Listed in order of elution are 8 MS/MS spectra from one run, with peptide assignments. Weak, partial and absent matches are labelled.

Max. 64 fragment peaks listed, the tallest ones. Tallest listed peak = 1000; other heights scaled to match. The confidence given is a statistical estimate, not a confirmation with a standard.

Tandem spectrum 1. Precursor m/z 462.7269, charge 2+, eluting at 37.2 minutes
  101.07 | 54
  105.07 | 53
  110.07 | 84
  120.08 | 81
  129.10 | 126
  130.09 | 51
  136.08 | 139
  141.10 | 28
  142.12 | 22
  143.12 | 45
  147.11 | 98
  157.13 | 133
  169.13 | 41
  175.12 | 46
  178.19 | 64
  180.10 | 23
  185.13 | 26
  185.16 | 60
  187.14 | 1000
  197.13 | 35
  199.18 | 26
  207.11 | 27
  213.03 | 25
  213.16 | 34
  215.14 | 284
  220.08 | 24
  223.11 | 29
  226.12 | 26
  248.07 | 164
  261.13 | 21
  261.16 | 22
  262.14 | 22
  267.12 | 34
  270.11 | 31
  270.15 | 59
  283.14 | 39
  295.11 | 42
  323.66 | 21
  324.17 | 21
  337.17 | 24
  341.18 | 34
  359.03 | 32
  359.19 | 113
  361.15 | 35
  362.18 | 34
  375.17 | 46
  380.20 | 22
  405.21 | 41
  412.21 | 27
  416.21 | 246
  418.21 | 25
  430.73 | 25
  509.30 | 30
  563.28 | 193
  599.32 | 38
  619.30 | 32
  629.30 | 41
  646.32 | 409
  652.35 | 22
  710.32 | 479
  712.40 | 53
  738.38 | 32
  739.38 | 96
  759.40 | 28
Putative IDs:
1. TIM(+15.99)FGPDK - high, 99%
Bond coverage: 7 of 7
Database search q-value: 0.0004
Protein's organism: Homo sapiens
Ions assigned: 147.11 y1; 262.14 y2; 359.19 y3; 416.21 y4; 563.28 y5; 710.32 y6; 412.21 y7^2; 215.14 b2; 362.18 b3; 129.10 y1-18; 130.09 y1-17; 341.18 y3-18; 646.32 y6-64; 197.13 b2-18; 599.32 b6-64; 187.14 a2; 430.73 p-64^2; 261.13 internal-IM(+15.99); 267.12 internal-M(+15.99)F-28; 270.11 internal-GPD; 295.11 internal-M(+15.99)F; 120.08 Imm-F

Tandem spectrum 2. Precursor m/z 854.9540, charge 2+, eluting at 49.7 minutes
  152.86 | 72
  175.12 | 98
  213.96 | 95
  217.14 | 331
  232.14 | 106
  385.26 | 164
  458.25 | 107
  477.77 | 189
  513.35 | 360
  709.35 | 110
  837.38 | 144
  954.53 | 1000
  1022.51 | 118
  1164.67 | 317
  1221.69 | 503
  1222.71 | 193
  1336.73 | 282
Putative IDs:
1. MIQDGPLPTGADKPLR - fairly high, 90%
Bond coverage: 7 of 15
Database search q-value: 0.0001
Protein's organism: Homo sapiens
Ions assigned: 175.12 y1; 385.26 y3; 513.35 y4; 954.53 y9; 477.77 y9^2; 1164.67 y11; 1221.69 y12; 1336.73 y13; 217.14 a2

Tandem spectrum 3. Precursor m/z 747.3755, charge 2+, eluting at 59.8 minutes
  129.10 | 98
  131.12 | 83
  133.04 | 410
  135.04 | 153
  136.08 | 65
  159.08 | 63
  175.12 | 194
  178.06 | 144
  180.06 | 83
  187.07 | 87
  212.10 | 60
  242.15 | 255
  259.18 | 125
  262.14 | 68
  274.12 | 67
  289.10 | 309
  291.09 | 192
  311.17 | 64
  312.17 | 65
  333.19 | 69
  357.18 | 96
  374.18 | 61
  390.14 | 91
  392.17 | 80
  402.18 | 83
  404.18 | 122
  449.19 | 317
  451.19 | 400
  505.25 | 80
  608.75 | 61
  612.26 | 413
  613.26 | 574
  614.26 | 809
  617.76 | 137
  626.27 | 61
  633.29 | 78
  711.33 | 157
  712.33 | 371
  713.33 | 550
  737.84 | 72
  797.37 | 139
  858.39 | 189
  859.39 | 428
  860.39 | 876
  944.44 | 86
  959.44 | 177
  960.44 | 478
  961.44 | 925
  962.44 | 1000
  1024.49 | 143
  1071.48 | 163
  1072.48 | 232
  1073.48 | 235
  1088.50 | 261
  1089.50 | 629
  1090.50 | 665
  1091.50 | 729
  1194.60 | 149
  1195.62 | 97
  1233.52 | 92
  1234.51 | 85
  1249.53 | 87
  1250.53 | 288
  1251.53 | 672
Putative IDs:
1. DALGLNIYEKDDK - medium, 70%
Ions assigned: 262.14 y2; 505.25 y4; 797.37 y6; 1024.49 y8; 1194.60 y10; 187.07 b2; 357.18 b4; 129.10 y1-18; 159.08 a2; 136.08 Imm-Y

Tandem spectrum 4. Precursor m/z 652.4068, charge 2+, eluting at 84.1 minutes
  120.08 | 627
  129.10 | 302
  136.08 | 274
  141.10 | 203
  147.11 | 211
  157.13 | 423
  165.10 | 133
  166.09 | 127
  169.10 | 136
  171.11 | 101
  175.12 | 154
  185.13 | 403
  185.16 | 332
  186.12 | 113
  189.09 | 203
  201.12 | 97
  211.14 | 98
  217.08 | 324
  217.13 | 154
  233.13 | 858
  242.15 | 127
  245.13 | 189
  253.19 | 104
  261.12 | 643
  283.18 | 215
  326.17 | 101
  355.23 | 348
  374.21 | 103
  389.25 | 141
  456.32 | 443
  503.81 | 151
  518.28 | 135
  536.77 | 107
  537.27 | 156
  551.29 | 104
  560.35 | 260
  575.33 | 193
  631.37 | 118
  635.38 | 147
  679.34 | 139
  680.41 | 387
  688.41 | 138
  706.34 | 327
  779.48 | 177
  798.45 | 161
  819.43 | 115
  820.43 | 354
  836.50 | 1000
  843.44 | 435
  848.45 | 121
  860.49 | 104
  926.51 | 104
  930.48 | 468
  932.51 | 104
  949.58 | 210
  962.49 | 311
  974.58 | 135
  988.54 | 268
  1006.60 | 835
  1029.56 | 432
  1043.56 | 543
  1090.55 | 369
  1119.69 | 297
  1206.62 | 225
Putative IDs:
1. ALIGLGVSHPVLK - high, 99%
Bond coverage: 8 of 12
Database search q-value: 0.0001
Protein's organism: Homo sapiens
Ions assigned: 147.11 y1; 456.32 y4; 680.41 y6; 779.48 y7; 836.50 y8; 949.58 y9; 1006.60 y10; 503.81 y10^2; 1119.69 y11; 560.35 y11^2; 185.13 b2; 355.23 b4; 129.10 y1-18; 157.13 a2

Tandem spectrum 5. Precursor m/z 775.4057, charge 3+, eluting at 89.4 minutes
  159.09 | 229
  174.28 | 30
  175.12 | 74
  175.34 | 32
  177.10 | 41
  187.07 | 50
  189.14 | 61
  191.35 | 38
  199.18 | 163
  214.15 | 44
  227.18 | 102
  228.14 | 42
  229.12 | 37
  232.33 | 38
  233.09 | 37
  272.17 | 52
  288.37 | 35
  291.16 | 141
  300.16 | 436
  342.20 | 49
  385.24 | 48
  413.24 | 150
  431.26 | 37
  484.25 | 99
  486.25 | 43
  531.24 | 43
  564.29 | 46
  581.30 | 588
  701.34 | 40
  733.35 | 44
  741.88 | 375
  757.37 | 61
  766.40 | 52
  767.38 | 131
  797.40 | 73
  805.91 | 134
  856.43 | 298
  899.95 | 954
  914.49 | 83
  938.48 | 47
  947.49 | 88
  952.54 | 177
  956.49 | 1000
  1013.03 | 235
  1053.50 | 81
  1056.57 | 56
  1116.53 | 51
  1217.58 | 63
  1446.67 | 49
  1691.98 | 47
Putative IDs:
1. ADLLLSTQPGREEGSPLELE(+14.02)R - medium, 65%
2. ADLLLSTQPGREEGSPLELER(+14.02) - very low, 20%
3. ADLLLSTQPGREEGSPLE(+14.02)LER - very low, 5%
Same sequence; the site is what is uncertain.
Protein's organism: Homo sapiens
Ions assigned (first sequence): 175.12 y1; 431.26 y3; 914.49 y8; 741.88 y13^2; 805.91 y14^2; 856.43 y15^2; 899.95 y16^2; 956.49 y17^2; 1013.03 y18^2; 187.07 b2; 300.16 b3; 413.24 b4; 947.49 b18^2; 797.40 y14-17^2; 938.48 b18-18^2; 385.24 a4; 199.18 internal-LL-28; 227.18 internal-LL; 229.12 internal-DL; 342.20 internal-DLL

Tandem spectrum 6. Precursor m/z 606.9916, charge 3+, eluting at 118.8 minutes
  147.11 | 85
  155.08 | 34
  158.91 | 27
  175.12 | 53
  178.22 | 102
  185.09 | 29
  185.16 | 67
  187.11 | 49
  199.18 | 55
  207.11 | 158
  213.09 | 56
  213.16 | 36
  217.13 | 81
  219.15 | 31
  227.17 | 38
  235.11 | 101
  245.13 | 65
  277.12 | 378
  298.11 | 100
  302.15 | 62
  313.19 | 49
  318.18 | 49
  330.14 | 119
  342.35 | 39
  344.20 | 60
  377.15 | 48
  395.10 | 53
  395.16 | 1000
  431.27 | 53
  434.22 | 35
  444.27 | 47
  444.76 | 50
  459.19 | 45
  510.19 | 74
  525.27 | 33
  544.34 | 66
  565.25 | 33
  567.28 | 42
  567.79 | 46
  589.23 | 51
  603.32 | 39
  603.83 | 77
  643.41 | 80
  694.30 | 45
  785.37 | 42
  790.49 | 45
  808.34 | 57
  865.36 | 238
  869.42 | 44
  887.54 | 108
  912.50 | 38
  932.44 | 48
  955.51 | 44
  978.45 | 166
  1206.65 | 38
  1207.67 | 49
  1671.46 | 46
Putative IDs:
1. DVKEPESFPFVILGNK - fairly high, 90%
Bond coverage: 8 of 15
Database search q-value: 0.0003
Protein's organism: Homo sapiens
Ions assigned: 147.11 y1; 318.18 y3; 431.27 y4; 544.34 y5; 643.41 y6; 790.49 y7; 887.54 y8; 444.27 y8^2; 785.37 b7; 932.44 b8; 187.11 a2

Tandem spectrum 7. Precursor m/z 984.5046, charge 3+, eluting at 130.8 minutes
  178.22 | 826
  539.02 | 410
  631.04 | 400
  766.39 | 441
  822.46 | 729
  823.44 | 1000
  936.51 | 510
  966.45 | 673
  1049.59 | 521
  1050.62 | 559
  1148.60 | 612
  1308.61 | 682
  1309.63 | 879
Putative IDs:
1. KEGILSDEIYC(+57.02)PPETAVLLGSYAVQAK - low, 60%
Ions assigned: 823.44 y8; 936.51 y9; 1049.59 y10; 822.46 y16^2; 1148.60 b10; 1308.61 b11

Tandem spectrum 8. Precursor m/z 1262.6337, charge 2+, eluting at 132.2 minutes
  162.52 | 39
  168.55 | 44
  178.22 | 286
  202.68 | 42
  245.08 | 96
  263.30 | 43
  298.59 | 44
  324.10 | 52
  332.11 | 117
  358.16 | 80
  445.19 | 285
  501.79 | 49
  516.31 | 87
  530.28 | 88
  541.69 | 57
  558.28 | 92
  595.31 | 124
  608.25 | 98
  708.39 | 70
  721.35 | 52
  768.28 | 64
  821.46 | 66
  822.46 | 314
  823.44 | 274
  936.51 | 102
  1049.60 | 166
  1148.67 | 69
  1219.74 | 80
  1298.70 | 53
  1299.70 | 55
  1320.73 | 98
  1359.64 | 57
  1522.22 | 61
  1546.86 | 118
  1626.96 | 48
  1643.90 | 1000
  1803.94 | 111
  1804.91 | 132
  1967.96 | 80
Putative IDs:
1. LSDEIYC(+57.02)PPETAVLLGSYAVQAK - high, 99%
Bond coverage: 11 of 22
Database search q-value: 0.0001
Protein's organism: Homo sapiens
Ions assigned: 516.31 y5; 823.44 y8; 936.51 y9; 1049.60 y10; 1148.67 y11; 1320.73 y13; 1546.86 y15; 1643.90 y16; 822.46 y16^2; 1803.94 y17; 445.19 b4; 558.28 b5; 721.35 b6; 530.28 a5; 245.08 internal-DE; 324.10 internal-YC(+57.02); 332.11 internal-SDE; 358.16 internal-DEI; 595.31 internal-PPETAV

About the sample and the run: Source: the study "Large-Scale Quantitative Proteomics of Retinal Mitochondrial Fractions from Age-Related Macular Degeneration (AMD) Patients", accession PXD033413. The sample was obtained from Homo sapiens. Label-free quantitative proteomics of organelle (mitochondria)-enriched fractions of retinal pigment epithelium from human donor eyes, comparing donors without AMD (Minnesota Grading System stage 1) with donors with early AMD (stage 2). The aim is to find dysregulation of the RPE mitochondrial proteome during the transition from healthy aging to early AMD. Experimental condition: material: retinal pigment epithelium, organelle-enriched fraction; clinical group: early AMD (Minnesota Grading System stage 2). The peptides result from digestion with trypsin. Mass spectrometer: Orbitrap Fusion Lumos.